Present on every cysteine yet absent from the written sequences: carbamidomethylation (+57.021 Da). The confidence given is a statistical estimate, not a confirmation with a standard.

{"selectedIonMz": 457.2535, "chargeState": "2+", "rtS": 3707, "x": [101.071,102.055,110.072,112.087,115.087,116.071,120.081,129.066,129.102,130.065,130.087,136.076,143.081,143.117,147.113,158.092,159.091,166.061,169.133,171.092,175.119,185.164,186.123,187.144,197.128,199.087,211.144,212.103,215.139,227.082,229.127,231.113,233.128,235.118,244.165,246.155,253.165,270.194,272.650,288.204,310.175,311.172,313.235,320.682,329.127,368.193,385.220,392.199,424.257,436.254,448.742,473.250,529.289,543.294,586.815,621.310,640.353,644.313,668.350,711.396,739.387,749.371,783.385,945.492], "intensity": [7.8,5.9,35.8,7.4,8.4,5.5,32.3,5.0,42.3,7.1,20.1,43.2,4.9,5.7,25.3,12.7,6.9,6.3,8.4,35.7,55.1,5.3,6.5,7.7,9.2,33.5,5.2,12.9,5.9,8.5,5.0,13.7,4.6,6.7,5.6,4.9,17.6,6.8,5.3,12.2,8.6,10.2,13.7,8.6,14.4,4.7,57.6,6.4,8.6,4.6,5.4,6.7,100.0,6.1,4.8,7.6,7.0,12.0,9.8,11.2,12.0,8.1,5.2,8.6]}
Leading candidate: LRDPWAR
Estimated confidence: 0.85
Monoisotopic mass: 912.4930 Da
Error: -0.6 ppm
Intensity explained: 39%
Backbone bonds with an ion: 4 of 6
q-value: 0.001
Source protein: NADH dehydrogenase [ubiquinone] 1 beta subcomplex subunit 3 (Ndufb3, Q9CQZ6)
Residues: 47-53
Cleavage: one end was not made by the enzyme
Labelled peaks:
mz,ion
112.087,imm(R-17)
158.092,y_1-17
159.091,imm(W)
175.119,y_1
229.127,y_2-17
233.128,b_4-17^2
246.155,y_2
253.165,b_2-17
270.194,b_2
368.193,b_3-17
385.220,b_3
392.199,y_6-17^2
448.742,precursor-17^2
529.289,y_4
640.353,a_5
644.313,y_5
668.350,b_5
711.396,a_6
739.387,b_6
783.385,y_6-17

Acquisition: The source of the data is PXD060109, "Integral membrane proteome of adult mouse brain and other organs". The sample was obtained from Mus musculus. Sample details: genotype: wild type; material: heart; extract: integral membrane fraction (carbonate-extracted); time: adult. The proteins were cleaved with trypsin.